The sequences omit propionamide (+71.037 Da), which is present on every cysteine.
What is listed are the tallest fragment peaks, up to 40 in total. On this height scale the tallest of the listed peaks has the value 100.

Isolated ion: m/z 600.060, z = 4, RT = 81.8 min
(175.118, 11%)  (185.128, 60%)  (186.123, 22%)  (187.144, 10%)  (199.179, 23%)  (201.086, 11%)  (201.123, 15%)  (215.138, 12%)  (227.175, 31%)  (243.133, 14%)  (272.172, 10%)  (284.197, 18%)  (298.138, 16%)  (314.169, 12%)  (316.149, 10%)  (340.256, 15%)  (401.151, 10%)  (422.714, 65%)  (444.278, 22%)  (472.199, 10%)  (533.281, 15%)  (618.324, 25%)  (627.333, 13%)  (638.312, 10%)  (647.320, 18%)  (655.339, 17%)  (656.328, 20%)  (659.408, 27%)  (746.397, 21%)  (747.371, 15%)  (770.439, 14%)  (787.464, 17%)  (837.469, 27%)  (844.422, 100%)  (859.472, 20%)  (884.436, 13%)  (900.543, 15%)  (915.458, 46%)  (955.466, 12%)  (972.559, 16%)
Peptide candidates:
#1 AIVAGDEVAEIVDTVAPECPSLK (probable, 90%)
Formula: C104H173N25O37S
Calculated mass: 2396.2145 Da
Matched intensity: 57%
Measured neutral mass: 2396.211 Da
Order not shown by the fragments: A1-I2, A4-E7, V8-E10, I11-V15, P20-K23
Fragment assignments:
m/z 185.128: b2
m/z 201.086: internal-AE
m/z 201.123: internal-TV
m/z 215.138: internal-EI-CO
m/z 243.133: internal-EI
m/z 284.197: b3
m/z 298.138: internal-APE
m/z 314.169: internal-AEI
m/z 316.149: internal-VDT
m/z 401.151: internal-PEC
m/z 422.714: y7(2+)
m/z 444.278: y4
m/z 618.324: y5
m/z 638.312: b7-H2O
m/z 656.328: b7
m/z 747.371: y6
m/z 844.422: y7
m/z 915.458: y8
m/z 955.466: b10
Further peaks fit a co-eluting peptide: NVQALEIELQSQLALK, charge 3, m/z 599.67; its peaks: b6 655.339, y6 659.408, y7 787.464, y8 900.543

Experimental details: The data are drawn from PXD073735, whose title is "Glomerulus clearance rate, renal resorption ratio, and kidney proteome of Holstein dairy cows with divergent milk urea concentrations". Sampled organism(s): Bos taurus. Conditions of this sample: strain: German Holstein; material: kidney cortex and medulla; medium: total mixed ration, 15% crude protein. Digested with trypsin. Tandem mass spectra were obtained on Q Exactive HF.